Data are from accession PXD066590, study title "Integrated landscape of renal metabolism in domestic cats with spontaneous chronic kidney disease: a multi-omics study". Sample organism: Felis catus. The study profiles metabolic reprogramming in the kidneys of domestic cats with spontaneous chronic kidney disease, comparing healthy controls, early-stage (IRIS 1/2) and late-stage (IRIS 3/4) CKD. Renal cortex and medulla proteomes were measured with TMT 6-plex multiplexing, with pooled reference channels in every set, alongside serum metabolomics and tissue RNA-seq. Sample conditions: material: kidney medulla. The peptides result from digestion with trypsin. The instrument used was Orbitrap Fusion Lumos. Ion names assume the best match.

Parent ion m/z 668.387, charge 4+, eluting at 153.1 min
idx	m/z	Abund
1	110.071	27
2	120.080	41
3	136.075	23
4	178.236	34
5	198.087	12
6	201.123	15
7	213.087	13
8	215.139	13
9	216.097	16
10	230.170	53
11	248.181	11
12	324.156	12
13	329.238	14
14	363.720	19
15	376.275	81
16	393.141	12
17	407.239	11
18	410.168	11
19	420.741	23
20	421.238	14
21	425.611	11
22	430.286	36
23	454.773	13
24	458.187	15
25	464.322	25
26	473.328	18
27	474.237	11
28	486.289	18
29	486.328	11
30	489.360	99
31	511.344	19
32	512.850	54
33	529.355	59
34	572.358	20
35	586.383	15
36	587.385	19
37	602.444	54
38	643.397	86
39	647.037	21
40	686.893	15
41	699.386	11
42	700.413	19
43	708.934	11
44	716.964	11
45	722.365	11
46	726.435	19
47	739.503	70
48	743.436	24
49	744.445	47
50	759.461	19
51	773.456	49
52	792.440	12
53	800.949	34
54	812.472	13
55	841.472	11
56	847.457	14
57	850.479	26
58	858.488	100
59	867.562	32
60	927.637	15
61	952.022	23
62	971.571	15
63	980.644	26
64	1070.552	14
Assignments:
mz,ion
376.275,y1 +K(tmt)
489.360,y2 +L
602.444,y3 +I
739.503,y4 +H
867.562,y5 +Q
980.644,y6 +L
572.358,y7++ +Y
686.893,y9++ +ND
743.436,y10++ +L
800.949,y11++ +D
850.479,y12++ +V
329.238,b1 +(tmt)-V
430.286,b2 +T
529.355,b3 +V
643.397,b4 +N
744.445,b5 +T
858.488,b6 +N
971.571,b7 +I
792.440,y11-NH3++
511.344,b3-H2O
726.435,b5-H2O
198.087,int NT-H2O
201.123,int TV
216.097,int NT
393.141,int NDY
458.187,int DLND
110.071,immonium H
136.075,immonium Y
230.170,whole tag
Assignment: (tmt)-VTVNTNIVDLNDYLQHILK(tmt)
Match probability: 0.99
Elemental formula: C115[13C]8H202N28[15N]2O35
Theoretical neutral mass: 2669.5158 Da
Explained intensity: 62%
Bonds covered: 17 of 18
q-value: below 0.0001
Protein match: Coatomer subunit beta (COPB1, A0ABI7YNT6)
Protein's organism: Felis catus
Neutral mass: 2669.519 Da
Order taken from the database: N11-D12